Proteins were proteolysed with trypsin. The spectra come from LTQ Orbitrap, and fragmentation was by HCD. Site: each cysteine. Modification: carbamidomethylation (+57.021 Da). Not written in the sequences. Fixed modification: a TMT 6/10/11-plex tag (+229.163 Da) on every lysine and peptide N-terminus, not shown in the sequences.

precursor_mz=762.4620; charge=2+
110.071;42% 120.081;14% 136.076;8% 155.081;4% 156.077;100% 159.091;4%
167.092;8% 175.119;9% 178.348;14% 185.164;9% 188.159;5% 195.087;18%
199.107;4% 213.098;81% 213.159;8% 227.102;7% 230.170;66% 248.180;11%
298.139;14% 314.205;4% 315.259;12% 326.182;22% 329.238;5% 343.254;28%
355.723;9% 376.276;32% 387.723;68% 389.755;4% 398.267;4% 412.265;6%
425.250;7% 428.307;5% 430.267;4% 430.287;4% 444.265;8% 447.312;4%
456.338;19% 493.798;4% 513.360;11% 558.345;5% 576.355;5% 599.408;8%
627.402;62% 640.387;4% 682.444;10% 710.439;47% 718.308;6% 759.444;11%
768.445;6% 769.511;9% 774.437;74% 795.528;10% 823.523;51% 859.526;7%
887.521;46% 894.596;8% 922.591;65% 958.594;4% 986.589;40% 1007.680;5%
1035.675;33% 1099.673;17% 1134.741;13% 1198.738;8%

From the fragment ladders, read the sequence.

Precursor m/z 762.4620, charge 2+, neutral mass 1522.909 Da.

y-ion ladder, read starting at the C-terminus, from H2O plus a proton (19.018):
y1 156.077: +137.059 = H
y2 213.098: +57.021 = G
y3 326.182: +113.084 = L/I
y4 425.250: +99.068 = V
Gap between the last y ion and the whole peptide (MH+): 1098.67 = a stretch of undetermined residues

Reading from the N-terminal end, the b series starts at a proton (1.007):
b1 343.254: +342.247 = L/I with the terminal +229.16
b2 456.338: +113.084 = L/I
b3 513.360: +57.022 = G
b4 627.402: +114.042 = N
b5 774.437: +147.035 = M(+15.99)
b6 887.521: +113.084 = L/I
b7 986.589: +99.068 = V
b8 1099.673: +113.084 = L/I
b9 1198.738: +99.065 = V
Last b ion to whole peptide (MH+, less water): 307.17 = a stretch of undetermined residues

The sequence assigned to this spectrum is LLGNM[Oxidation]IVIVLGH, and its computed mass is 1522.911 Da. Caveat: nothing in these steps tells L from I.

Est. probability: 0.99
Ion assignments:
m/z 110.071: imm. H
m/z 156.077: y1
m/z 185.164: int IV-CO
m/z 195.087: y2-H2O
m/z 213.098: y2
m/z 213.159: int IV
m/z 230.170: tag ion
m/z 315.259: a1
m/z 326.182: y3
m/z 343.254: b1
m/z 425.250: y4
m/z 456.338: b2
m/z 513.360: b3
m/z 599.408: a4
m/z 627.402: b4
m/z 710.439: b5-CH4SO
m/z 774.437: b5
m/z 823.523: b6-CH4SO
m/z 859.526: a6
m/z 887.521: b6
m/z 922.591: b7-CH4SO
m/z 958.594: a7
m/z 986.589: b7
m/z 1035.675: b8-CH4SO
m/z 1099.673: b8
m/z 1134.741: b9-CH4SO
m/z 1198.738: b9